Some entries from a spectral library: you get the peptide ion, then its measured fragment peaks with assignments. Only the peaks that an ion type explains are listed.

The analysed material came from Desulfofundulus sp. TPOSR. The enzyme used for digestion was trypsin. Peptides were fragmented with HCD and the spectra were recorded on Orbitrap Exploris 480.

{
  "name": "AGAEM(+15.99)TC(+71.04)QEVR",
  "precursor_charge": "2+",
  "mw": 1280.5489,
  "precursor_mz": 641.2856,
  "peak_mz": [129.067, 175.120, 200.104, 201.088, 258.111, 274.189, 329.148, 468.209, 531.294, 935.414, 953.427, 1082.462],
  "y": [29, 23, 30, 22, 22, 16, 12, 11, 13, 11, 100, 37],
  "label": ["b2", "y1", "b3", "internal AE", "internal QE", "y2", "b4", "y7-H2O++", "y4", "y7-H2O", "y7", "y8"]
}
Confidence in the match: high, 99%

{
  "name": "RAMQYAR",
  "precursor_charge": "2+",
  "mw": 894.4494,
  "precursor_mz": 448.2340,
  "peak_mz": [112.087, 136.076, 157.109, 158.093, 175.120, 229.131, 325.657, 439.224, 439.720, 470.217, 487.253, 622.318, 633.284, 650.311, 668.319, 693.348, 721.347, 722.340, 739.359],
  "y": [13, 19, 11, 13, 67, 7, 6, 10, 100, 6, 29, 8, 9, 23, 18, 22, 23, 14, 39],
  "label": ["Imm-R-NH3", "Imm-Y", "y1-H2O", "y1-NH3", "y1", "y2-NH3", "b5++", "precursor-H2O++", "precursor-NH3++", "b4-NH3", "b4", "a5", "b5-NH3", "b5", "y5", "a6", "b6", "y6-NH3", "y6"]
}
Confidence in the match: fairly high, 95%

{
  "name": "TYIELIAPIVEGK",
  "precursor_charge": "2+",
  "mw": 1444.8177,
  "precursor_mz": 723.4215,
  "peak_mz": [129.103, 136.077, 237.125, 265.119, 333.173, 378.204, 432.245, 642.384, 713.417, 826.501, 939.597, 1068.639],
  "y": [30, 22, 100, 70, 18, 18, 21, 69, 82, 46, 37, 42],
  "label": ["y1-H2O", "Imm-Y", "a2", "b2", "y3", "b3", "y4", "y6", "y7", "y8", "y9", "y10"]
}
Confidence in the match: high, 99%

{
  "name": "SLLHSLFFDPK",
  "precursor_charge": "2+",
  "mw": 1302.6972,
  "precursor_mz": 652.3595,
  "peak_mz": [110.072, 120.081, 129.103, 147.114, 173.129, 201.125, 225.100, 226.156, 244.167, 251.151, 348.192, 423.273, 451.267, 495.759, 520.295, 538.304, 552.300, 633.374, 766.420, 798.451, 853.444, 990.513, 1042.525, 1060.554],
  "y": [23, 22, 34, 12, 14, 14, 4, 15, 100, 3, 5, 8, 11, 6, 4, 14, 5, 9, 5, 8, 18, 9, 5, 25],
  "label": ["Imm-H", "Imm-F", "y1-H2O", "y1", "a2", "b2", "internal HS", "y2-H2O", "y2", "internal LH", "internal SLF", "a4", "b4", "y8++", "b5-H2O", "b5", "y9++", "b6-H2O", "y6", "b7", "y7", "y8", "b9-H2O", "b9"]
}
Confidence in the match: high, 99%

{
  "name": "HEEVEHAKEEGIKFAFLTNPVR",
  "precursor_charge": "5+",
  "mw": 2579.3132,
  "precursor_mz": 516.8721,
  "peak_mz": [110.072, 120.081, 175.120, 186.125, 267.111, 274.189, 371.242, 381.164, 435.925, 485.284, 513.465, 513.666, 578.956, 627.979, 628.315, 653.385, 665.674, 666.008, 694.830, 758.877, 832.404],
  "y": [23, 53, 47, 27, 13, 11, 100, 11, 42, 62, 20, 10, 21, 29, 48, 52, 12, 16, 29, 14, 14],
  "label": ["Imm-H", "Imm-F", "y1", "y3++", "b2", "y2", "y3", "b6++", "y11+++", "y4", "precursor-NH3^5", "precursor-NH3^5 isotope", "b15+++", "b16+++", "b16+++ isotope", "y11++", "b17+++", "b17+++ isotope", "b12++", "b13++", "b14++"]
}
Confidence in the match: high, 99%